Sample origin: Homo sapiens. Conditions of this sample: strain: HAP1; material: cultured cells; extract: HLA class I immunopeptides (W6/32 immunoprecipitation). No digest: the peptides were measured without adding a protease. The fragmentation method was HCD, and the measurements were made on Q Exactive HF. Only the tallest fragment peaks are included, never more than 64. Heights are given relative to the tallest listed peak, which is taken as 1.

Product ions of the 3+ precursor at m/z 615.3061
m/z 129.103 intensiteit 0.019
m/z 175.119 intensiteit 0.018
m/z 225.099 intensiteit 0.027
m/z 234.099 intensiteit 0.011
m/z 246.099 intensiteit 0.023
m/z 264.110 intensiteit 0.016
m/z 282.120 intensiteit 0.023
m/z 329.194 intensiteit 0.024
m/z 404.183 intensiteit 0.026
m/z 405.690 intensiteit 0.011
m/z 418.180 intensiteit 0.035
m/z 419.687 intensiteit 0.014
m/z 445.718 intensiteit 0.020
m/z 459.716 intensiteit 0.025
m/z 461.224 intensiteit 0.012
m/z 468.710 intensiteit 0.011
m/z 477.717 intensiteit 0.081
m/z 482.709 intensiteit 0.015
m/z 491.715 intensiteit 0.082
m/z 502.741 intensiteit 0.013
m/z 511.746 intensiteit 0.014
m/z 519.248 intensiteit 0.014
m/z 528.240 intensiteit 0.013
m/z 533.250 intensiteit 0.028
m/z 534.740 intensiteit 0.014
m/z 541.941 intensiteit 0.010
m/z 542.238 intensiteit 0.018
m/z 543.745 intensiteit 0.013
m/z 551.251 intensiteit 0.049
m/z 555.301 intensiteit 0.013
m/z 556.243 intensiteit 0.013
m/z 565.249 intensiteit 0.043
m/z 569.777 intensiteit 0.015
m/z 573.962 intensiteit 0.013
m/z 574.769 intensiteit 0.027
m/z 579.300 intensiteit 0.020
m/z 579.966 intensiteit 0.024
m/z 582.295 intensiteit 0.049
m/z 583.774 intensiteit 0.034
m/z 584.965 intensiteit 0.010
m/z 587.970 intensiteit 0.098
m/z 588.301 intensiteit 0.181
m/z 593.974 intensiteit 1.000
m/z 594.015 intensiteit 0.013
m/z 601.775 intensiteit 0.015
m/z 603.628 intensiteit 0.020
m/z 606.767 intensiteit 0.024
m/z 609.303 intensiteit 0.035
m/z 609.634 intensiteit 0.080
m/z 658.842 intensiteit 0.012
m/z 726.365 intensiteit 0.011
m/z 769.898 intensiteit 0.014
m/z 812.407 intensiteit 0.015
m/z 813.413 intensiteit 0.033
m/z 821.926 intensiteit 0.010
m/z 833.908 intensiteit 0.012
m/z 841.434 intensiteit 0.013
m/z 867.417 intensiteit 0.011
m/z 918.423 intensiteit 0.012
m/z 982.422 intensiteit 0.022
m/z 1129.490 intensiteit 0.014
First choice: HSM[Oxidation]RYFFTSVSRPGR
Assignment confidence: probable
Not ruled out: n/a
Modified residues: oxidation on M3
Molecular formula: C81H122N26O22S
Explained intensity: 49%
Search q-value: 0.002
Measured neutral mass: 1842.896 Da
Order not fixed by the main ion series: H1-S2, M3-R4, Y5-F6, F7-T8, S9-R12, P13-G14
Fragment ions:
m/z 129.103 intensiteit 0.019 = ?
m/z 175.119 intensiteit 0.018 = y1
m/z 225.099 intensiteit 0.027 = b2
m/z 234.099 intensiteit 0.011 = ?
m/z 246.099 intensiteit 0.023 = ?
m/z 264.110 intensiteit 0.016 = ?
m/z 282.120 intensiteit 0.023 = ?
m/z 329.194 intensiteit 0.024 = y3
m/z 404.183 intensiteit 0.026 = ?
m/z 405.690 intensiteit 0.011 = ?
m/z 418.180 intensiteit 0.035 = ?
m/z 419.687 intensiteit 0.014 = b6(2+)
m/z 445.718 intensiteit 0.020 = ?
m/z 459.716 intensiteit 0.025 = ?
m/z 461.224 intensiteit 0.012 = ?
m/z 468.710 intensiteit 0.011 = ?
m/z 477.717 intensiteit 0.081 = ?
m/z 482.709 intensiteit 0.015 = ?
m/z 491.715 intensiteit 0.082 = ?
m/z 502.741 intensiteit 0.013 = ?
m/z 511.746 intensiteit 0.014 = ?
m/z 519.248 intensiteit 0.014 = ?
m/z 528.240 intensiteit 0.013 = b4
m/z 533.250 intensiteit 0.028 = ?
m/z 534.740 intensiteit 0.014 = b8-H2O(2+)
m/z 541.941 intensiteit 0.010 = ?
m/z 542.238 intensiteit 0.018 = ?
m/z 543.745 intensiteit 0.013 = b8(2+)
m/z 551.251 intensiteit 0.049 = ?
m/z 555.301 intensiteit 0.013 = y5-NH3
m/z 556.243 intensiteit 0.013 = ?
m/z 565.249 intensiteit 0.043 = ?
m/z 569.777 intensiteit 0.015 = ?
m/z 573.962 intensiteit 0.013 = ?
m/z 574.769 intensiteit 0.027 = ?
m/z 579.300 intensiteit 0.020 = ?
m/z 579.966 intensiteit 0.024 = ?
m/z 582.295 intensiteit 0.049 = ?
m/z 583.774 intensiteit 0.034 = ?
m/z 584.965 intensiteit 0.010 = ?
m/z 587.970 intensiteit 0.098 = ?
m/z 588.301 intensiteit 0.181 = ?
m/z 593.974 intensiteit 1.000 = prec-CH4SO(3+)
m/z 594.015 intensiteit 0.013 = ?
m/z 601.775 intensiteit 0.015 = ?
m/z 603.628 intensiteit 0.020 = ?
m/z 606.767 intensiteit 0.024 = ?
m/z 609.303 intensiteit 0.035 = prec-H2O(3+)
m/z 609.634 intensiteit 0.080 = prec-NH3(3+)
m/z 658.842 intensiteit 0.012 = y11(2+)
m/z 726.365 intensiteit 0.011 = ?
m/z 769.898 intensiteit 0.014 = ?
m/z 812.407 intensiteit 0.015 = ?
m/z 813.413 intensiteit 0.033 = ?
m/z 821.926 intensiteit 0.010 = ?
m/z 833.908 intensiteit 0.012 = ?
m/z 841.434 intensiteit 0.013 = ?
m/z 867.417 intensiteit 0.011 = ?
m/z 918.423 intensiteit 0.012 = ?
m/z 982.422 intensiteit 0.022 = ?
m/z 1129.490 intensiteit 0.014 = ?